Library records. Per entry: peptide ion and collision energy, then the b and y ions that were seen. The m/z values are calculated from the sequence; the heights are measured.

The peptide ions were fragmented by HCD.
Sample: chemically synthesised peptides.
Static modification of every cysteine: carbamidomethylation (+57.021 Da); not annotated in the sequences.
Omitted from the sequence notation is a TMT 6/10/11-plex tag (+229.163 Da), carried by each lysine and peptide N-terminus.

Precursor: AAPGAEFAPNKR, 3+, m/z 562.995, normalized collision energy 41
[
175.119	41.0 y1
266.692	29.0 y2^2
301.207	56.0 b1
372.244	79.0 b2
407.758	8.0 y5^2
481.293	24.0 y6^2
526.319	22.0 b4
532.377	11.0 y2
545.814	3.0 y7^2
581.333	3.0 y8^2
597.356	38.0 b5
609.843	10.0 y9^2
658.370	100.0 y10^2
693.888	19.0 y11^2
726.398	78.0 b6
743.473	23.0 y4
756.932	4.0 b11^2
814.510	11.0 y5
873.467	20.0 b7
944.504	14.0 b8
961.578	10.0 y6
1090.621	4.0 y7
1218.679	7.0 y9
1315.732	10.0 y10
]

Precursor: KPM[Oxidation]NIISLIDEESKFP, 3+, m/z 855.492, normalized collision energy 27
[
116.071	12.5 y1
263.139	37.5 y2
529.825	50.0 b5^2
586.367	100.0 b6^2
587.428	12.5 b1
620.397	25.0 y3
629.883	50.0 b7^2
686.425	75.0 b8^2
707.429	50.0 y4
742.967	87.5 b9^2
800.481	62.5 b10^2
836.472	50.0 y5
865.002	25.0 b11^2
929.523	37.5 b12^2
965.514	25.0 y6
1080.541	62.5 y7
1151.668	12.5 b14^2
1193.625	37.5 y8
1393.741	25.0 y10
]

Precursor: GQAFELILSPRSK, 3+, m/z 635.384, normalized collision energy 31
[
376.276	2.0 y1
463.308	1.0 y2
571.877	3.0 y8^2
636.398	100.0 y9^2
745.451	1.0 y11^2
762.398	3.0 b5
]

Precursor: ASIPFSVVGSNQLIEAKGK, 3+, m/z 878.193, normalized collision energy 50
[
301.207	46.0 b1
376.276	14.0 y1
388.239	100.0 b2
433.297	13.0 y2
501.323	70.0 b3
598.376	4.0 b4
745.445	13.0 b5
790.555	3.0 y3
832.477	18.0 b6
861.592	5.0 y4
931.545	6.0 b7
990.635	3.0 y5
1030.613	1.0 b8
1103.719	2.0 y6
1216.803	1.0 y7
]

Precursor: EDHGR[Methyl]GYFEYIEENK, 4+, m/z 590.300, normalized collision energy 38
[
245.663	2.0 y2^2
359.213	6.0 b1
376.276	28.0 y1
419.722	1.0 b5^2
445.549	7.0 b9^3
448.233	1.0 b6^2
474.240	19.0 b2
490.319	39.0 y2
499.904	3.0 b10^3
529.764	6.0 b7^2
603.299	11.0 b8^2
619.361	32.0 y3
667.820	100.0 b9^2
668.320	88.0 b4
732.366	3.0 y9^2
748.404	28.0 y4
749.352	51.0 b10^2
805.894	7.0 b11^2
870.415	4.0 b12^2
1334.633	2.0 b9
]

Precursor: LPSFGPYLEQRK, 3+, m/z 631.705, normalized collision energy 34
[
330.721	23.0 y3^2
343.254	48.0 b1
376.276	7.0 y1
527.339	3.0 b3
581.843	3.0 y7^2
610.353	5.0 y8^2
660.435	2.0 y3
674.407	3.0 b4
683.888	5.0 y9^2
727.404	5.0 y10^2
731.429	9.0 b5
759.419	1.0 b11^2
775.930	100.0 y11^2
789.478	1.0 y4
991.545	3.0 b7
1233.672	2.0 b9
]

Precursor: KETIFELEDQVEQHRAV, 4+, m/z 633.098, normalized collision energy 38
[
118.086	2.0 y1
189.123	1.0 y2
241.645	2.0 y4^2
345.224	8.0 y3
358.739	9.0 b2^2
361.184	2.0 y9^3
409.263	21.0 b3^2
419.730	2.0 y7^2
465.805	43.0 b4^2
482.283	12.0 y4
539.339	42.0 b5^2
587.428	3.0 b1
603.860	100.0 b6^2
610.342	15.0 y5
660.402	23.0 b7^2
724.924	8.0 b8^2
739.385	29.0 y6
782.437	22.0 b9^2
817.518	3.0 b3
838.453	12.0 y7
930.602	4.0 b4
966.512	3.0 y8
1081.538	3.0 y9
1206.714	3.0 b6
]

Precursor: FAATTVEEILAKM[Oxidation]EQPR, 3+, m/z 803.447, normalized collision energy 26
[
272.172	66.7 y2
377.239	66.7 b1
400.230	66.7 y3
448.276	66.7 b2
519.313	33.3 b3
620.361	33.3 b4
665.889	33.3 y9^2
721.408	66.7 b5
730.411	33.3 y10^2
820.477	66.7 b6
867.016	66.7 b12^2
949.519	100.0 b7
1005.055	66.7 b14^2
1016.551	66.7 y16^2
1069.084	33.3 b15^2
1078.562	100.0 b8
]